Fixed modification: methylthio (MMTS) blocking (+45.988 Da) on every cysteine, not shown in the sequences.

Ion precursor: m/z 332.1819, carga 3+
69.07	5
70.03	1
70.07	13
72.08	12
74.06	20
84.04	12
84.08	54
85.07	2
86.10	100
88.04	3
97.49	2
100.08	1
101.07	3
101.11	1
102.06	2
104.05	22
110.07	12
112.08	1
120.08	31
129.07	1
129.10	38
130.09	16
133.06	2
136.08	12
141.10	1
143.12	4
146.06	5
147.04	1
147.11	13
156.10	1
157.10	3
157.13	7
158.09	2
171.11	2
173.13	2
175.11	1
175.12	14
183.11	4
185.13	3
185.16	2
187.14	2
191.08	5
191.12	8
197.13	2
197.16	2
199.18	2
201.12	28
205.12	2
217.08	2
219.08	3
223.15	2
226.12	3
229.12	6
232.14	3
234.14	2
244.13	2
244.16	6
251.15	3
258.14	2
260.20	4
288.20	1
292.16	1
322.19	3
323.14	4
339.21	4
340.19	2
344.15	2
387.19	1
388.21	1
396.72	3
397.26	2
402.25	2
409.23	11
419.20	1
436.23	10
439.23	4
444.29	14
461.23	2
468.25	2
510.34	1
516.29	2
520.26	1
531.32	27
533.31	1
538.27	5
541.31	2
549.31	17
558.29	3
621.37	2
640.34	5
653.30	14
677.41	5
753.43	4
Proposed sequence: TTDKLNFR
How sure: high
Lower-ranked matches: nothing close
PTMs: none
Chemical formula: C43H71N13O14
Matched intensity: 40%
Source protein: tRNA ligase (TRL1, P09880)
Protein positions: 726-733
Precursor neutral mass: 993.524 Da
Ions assigned: 74.06 [a(1)], 84.08 [imm K-NH3], 86.10 [imm L/I], 88.04 [imm D], 101.11 [imm K], 120.08 [imm F], 158.09 [y(1)-NH3], 175.11 [a(2)], 175.12 [y(1)], 322.19 [y(2)], 339.21 [y(5)²⁺], 388.21 [y(6)-NH3²⁺], 396.72 [y(6)²⁺], 419.20 [y(3)-NH3], 436.23 [y(3)], 549.31 [y(4)], 677.41 [y(5)]

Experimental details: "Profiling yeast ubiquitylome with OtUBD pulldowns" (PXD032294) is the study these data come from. Sample origin: Saccharomyces cerevisiae. Sample details: material: whole cell lysate, affinity pulldown eluate; medium: YPD; time: mid-exponential phase. Proteolysis: trypsin. Mass spectrometer used: Q Exactive.